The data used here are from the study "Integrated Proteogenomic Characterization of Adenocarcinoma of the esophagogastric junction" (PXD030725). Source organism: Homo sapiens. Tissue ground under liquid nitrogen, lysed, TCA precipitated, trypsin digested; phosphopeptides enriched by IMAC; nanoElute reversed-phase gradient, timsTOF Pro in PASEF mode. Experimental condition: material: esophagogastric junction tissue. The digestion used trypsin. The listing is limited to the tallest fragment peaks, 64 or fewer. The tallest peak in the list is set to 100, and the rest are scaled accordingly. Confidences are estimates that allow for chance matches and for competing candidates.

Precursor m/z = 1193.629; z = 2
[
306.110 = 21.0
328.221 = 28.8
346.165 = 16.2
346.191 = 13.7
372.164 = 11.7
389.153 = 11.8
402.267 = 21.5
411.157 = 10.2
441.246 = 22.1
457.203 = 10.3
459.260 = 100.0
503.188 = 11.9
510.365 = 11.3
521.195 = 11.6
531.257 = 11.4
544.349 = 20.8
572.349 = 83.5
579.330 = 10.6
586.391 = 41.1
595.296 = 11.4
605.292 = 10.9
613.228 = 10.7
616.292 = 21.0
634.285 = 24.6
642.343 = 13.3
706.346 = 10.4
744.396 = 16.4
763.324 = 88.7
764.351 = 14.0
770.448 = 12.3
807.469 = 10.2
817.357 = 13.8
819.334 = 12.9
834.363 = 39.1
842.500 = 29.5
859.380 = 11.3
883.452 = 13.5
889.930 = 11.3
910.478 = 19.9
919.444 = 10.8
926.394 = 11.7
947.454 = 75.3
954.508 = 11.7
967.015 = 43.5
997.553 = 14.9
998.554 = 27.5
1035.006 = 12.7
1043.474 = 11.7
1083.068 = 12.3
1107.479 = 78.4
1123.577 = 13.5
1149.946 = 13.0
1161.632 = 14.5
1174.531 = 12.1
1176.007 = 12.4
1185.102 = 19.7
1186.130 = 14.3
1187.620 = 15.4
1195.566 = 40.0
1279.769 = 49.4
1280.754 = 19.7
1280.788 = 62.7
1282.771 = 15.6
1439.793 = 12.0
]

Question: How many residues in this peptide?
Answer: Length: 23 residues.

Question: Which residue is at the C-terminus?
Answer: Lysine [K].

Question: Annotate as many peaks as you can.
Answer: y4 at 402.27 | y6 at 586.39 | y9 at 842.50 | y13 at 1279.77 | y14 at 1439.79 | y19^2+ at 997.55 | b3 at 306.11 | b5 at 521.20 | b6 at 634.29 | b7 at 763.32 | b8 at 834.36 | b9 at 947.45 | b10 at 1107.48 | b5-CH4SO at 457.20 | b5-H2O at 503.19 | b9-CH4SO at 883.45 | b10-CH4SO at 1043.47 | a9 at 919.44 | prec-NH3^2+ at 1185.10

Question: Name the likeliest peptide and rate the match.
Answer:
1) M(+15.99)SASQLEALC(+57.02)PQVINAALALAAK, probability 0.99

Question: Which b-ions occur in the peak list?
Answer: b3, b5, b6, b7, b8, b9 and b10.

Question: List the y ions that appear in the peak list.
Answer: y4, y6, y9, y13, y14 and y19.